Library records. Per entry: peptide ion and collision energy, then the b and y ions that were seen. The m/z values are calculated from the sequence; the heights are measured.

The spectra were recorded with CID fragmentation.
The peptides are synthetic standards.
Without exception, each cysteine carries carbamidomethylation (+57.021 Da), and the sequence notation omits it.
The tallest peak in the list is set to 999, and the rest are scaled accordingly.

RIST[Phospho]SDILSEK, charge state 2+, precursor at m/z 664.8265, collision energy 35
270.192	90 "b2"
276.155	110 "y2"
295.181	20 "y5^2"
313.139	40 "b5^2"
352.695	30 "y6^2"
357.224	50 "b3"
363.187	460 "y3"
370.652	50 "b6^2"
427.194	50 "b7^2"
476.271	360 "y4"
483.736	120 "b8^2"
486.718	30 "y8^2"
527.252	150 "b9^2"
530.234	50 "y9^2"
538.238	60 "b4"
586.776	40 "y10^2"
589.356	939 "y5"
591.774	140 "b10^2"
625.271	240 "b5"
704.383	150 "y6"
740.297	569 "b6"
791.415	999 "y7"
853.382	260 "b7"
966.466	350 "b8"
1053.498	70 "b9"
1059.461	80 "y9"
1182.540	210 "b10"

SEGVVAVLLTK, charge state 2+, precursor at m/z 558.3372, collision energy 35
217.082	200 "b2"
248.160	50 "y2"
274.103	140 "b3"
361.245	110 "y3"
372.255	10 "y7^2"
373.172	360 "b4"
450.300	20 "y9^2"
472.240	190 "b5"
474.329	180 "y4"
514.821	30 "y10^2"
543.277	90 "b6"
573.397	150 "y5"
642.346	80 "b7"
644.434	430 "y6"
743.503	999 "y7"
755.430	70 "b8"
842.571	40 "y8"
868.514	60 "b9"
899.592	490 "y9"
969.562	30 "b10"

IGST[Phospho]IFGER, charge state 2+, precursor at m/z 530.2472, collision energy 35
171.113	50 "b2"
175.119	50 "y1"
258.145	40 "b3"
304.162	30 "y2"
361.183	300 "y3"
439.159	80 "b4"
445.194	90 "y7^2"
473.705	100 "y8^2"
508.251	999 "y4"
552.243	50 "b5"
621.336	300 "y5"
699.311	20 "b6"
802.349	20 "y6"
885.375	20 "b8"
889.382	70 "y7"
946.403	120 "y8"

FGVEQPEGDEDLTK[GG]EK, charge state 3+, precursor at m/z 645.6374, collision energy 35
205.097	60 "b2"
259.650	30 "y3^2"
276.155	60 "y2"
304.166	100 "b3"
310.174	20 "y4^2"
366.716	50 "y5^2"
424.230	30 "y6^2"
433.208	140 "b4"
488.751	40 "y7^2"
518.293	270 "y3"
546.264	40 "y8^2"
561.267	480 "b5"
574.775	110 "y9^2"
619.341	480 "y4"
639.296	10 "y10^2"
687.823	999 "y11^2"
732.425	120 "y5"
751.852	200 "y12^2"
787.362	70 "b7"
816.373	420 "y13^2"
830.378	30 "b14^2"
844.384	20 "b8"
847.452	140 "y6"
865.908	260 "y14^2"
894.418	450 "y15^2"
959.411	50 "b9"
976.495	30 "y7"
1088.453	30 "b10"
1091.521	10 "y8"
1148.543	40 "y9"
1203.480	150 "b11"
1316.564	20 "b12"
1374.638	20 "y11"
1417.612	20 "b13"

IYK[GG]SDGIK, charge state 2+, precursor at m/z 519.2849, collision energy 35
147.113	10 "y1"
260.197	50 "y2"
277.155	170 "b2"
317.218	270 "y3"
361.179	10 "b5^2"
381.211	130 "y6^2"
389.690	20 "b6^2"
432.245	50 "y4"
462.743	839 "y7^2"
606.325	30 "b4"
721.352	120 "b5"
761.415	999 "y6"
778.373	20 "b6"
891.457	110 "b7"
924.479	160 "y7"

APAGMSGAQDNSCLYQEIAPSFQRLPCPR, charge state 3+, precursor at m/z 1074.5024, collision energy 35
428.196	30 "b5"
463.753	30 "y7^2"
515.228	30 "b6"
529.255	40 "y4"
537.287	20 "y8^2"
572.250	30 "b7"
580.803	20 "y9^2"
629.330	370 "y10^2"
642.339	30 "y5"
643.287	40 "b8"
664.848	370 "y11^2"
721.390	90 "y12^2"
771.345	40 "b9"
785.912	60 "y13^2"
849.941	180 "y14^2"
886.372	90 "b10"
926.499	10 "y7"
931.473	160 "y15^2"
988.015	90 "y16^2"
1000.415	50 "b11"
1087.447	10 "b12"
1111.546	190 "y18^2"
1160.599	70 "y9"
1168.567	539 "y19^2"
1226.081	380 "y20^2"
1247.478	20 "b13"
1257.652	20 "y10"
1290.584	410 "b24^2"
1325.629	280 "y22^2"
1328.689	30 "y11"
1347.126	30 "b25^2"
1354.139	729 "y23^2"
1360.562	20 "b14"
1395.652	20 "b26^2"
1397.655	999 "y24^2"
1441.773	40 "y12"
1463.176	160 "y25^2"
1475.668	10 "b27^2"
1491.686	310 "y26^2"
1523.625	20 "b15"
1524.194	10 "b28^2"
1527.205	310 "y27^2"
1780.727	20 "b17"
1893.811	30 "b18"
1964.848	30 "b19"

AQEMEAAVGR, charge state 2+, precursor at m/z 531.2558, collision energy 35
175.119	20 "y1"
200.103	230 "b2"
232.140	280 "y2"
329.146	160 "b3"
331.209	170 "y3"
402.246	210 "y4"
431.708	30 "y8^2"
460.186	110 "b4"
473.283	230 "y5"
495.737	60 "y9^2"
589.229	100 "b5"
602.326	280 "y6"
660.266	130 "b6"
731.303	130 "b7"
733.366	380 "y7"
830.371	330 "b8"
862.409	999 "y8"
887.393	30 "b9"

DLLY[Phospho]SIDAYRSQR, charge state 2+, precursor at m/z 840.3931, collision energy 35
303.178	40 "y2"
342.202	60 "b3"
390.210	270 "y3"
448.223	70 "y7^2"
504.765	80 "y8^2"
546.311	100 "y4"
548.281	210 "y9^2"
585.232	120 "b4"
645.792	60 "b10^2"
669.796	220 "y10^2"
672.264	120 "b5"
689.308	60 "b11^2"
709.374	430 "y5"
726.338	220 "y11^2"
753.337	80 "b12^2"
780.411	829 "y6"
782.880	999 "y12^2"
785.348	110 "b6"
895.438	120 "y7"
900.375	170 "b7"
971.412	40 "b8"
1008.522	30 "y8"
1095.554	30 "y9"
1134.475	40 "b9"
1290.577	80 "b10"
1338.584	50 "y10"
1377.609	10 "b11"
1451.668	20 "y11"
1505.667	50 "b12"